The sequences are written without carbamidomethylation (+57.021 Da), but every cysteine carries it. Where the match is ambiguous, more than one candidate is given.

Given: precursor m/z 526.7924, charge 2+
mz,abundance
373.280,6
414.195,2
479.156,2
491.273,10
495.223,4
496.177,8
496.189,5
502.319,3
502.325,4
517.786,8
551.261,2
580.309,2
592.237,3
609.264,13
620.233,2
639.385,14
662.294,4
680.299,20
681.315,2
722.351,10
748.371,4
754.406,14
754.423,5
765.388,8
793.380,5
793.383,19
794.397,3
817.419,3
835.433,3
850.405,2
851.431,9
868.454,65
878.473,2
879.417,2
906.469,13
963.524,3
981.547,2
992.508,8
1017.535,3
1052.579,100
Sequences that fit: {"ALNDHELIK": "very high"}
PTMs: none | Bonds covered: 8 of 8 | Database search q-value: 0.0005 | Observed mass: 1051.570 Da | Order not fixed by the main ion series: none
Annotated peaks: 373.280 y3, 414.195 b4, 491.273 y8^2, 495.223 internal DHEL, 496.177 internal NDHE, 502.325 y4, 517.786 precursor-18^2, 551.261 b5, 639.385 y5, 662.294 b6-18, 680.299 b6, 754.406 y6, 765.388 a7, 793.383 b7, 851.431 y7-17, 868.454 y7, 878.473 a8, 906.469 b8, 963.524 y8-18, 981.547 y8, 1052.579 precursor

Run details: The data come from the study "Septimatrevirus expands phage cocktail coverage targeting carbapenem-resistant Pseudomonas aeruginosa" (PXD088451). For digestion, trypsin was used. Acquisition instrument: timsTOF HT.